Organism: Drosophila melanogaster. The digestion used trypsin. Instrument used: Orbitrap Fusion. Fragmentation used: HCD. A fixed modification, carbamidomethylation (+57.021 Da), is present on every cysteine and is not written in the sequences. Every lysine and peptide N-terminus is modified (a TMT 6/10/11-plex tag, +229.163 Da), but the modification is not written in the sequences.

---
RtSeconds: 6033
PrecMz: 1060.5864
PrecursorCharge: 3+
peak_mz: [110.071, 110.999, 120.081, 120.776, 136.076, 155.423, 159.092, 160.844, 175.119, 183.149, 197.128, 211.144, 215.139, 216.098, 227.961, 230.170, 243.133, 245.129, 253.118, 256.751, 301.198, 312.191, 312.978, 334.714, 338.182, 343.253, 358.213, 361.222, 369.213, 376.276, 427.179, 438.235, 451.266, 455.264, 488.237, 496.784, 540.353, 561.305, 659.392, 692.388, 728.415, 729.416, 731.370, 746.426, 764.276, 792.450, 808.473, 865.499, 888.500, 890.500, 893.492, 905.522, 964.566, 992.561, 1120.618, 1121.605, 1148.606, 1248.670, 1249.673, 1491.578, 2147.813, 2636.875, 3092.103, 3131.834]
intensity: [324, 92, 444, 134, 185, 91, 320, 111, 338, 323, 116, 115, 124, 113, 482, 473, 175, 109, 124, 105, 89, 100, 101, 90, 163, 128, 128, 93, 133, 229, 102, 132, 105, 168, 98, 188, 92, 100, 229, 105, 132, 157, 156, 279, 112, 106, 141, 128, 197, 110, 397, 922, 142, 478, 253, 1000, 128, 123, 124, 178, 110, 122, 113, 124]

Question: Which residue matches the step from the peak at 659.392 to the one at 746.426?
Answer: The gap amounts to 87.034; the matching residue is serine (S) at residue mass 87.032.

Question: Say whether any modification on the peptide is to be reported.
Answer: No, none to report.

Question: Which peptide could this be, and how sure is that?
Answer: LNTTSFVEPITGSLELQSQPPFLLYR (prob. 90%)

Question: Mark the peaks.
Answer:
120.081 → imm F
136.076 → imm Y
175.119 → y1
183.149 → int. PI-CO
197.128 → int. IT-H2O
211.144 → int. PI
215.139 → int. IT
216.098 → int. NT
230.170 → whole tag
243.133 → int. LE
245.129 → int. PF
312.191 → int. PIT
338.182 → y2
343.253 → b1
358.213 → int. PFL
369.213 → int. PITG
451.266 → y3
455.264 → int. PPFL
659.392 → b4
728.415 → b5-H2O
746.426 → b5
808.473 → y6
865.499 → a6
888.500 → y7-NH3
893.492 → b6
905.522 → y7
964.566 → a7
992.561 → b7
1120.618 → y9
1121.605 → b8
1248.670 → y10
1249.673 → y10 isotope

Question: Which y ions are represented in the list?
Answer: y1, y2, y3, y6, y7, y9 and y10.

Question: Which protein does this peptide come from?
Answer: GH04763p (CG11183, Q52KA4), residues 86 to 111 (other genes whose proteins hold it: 1).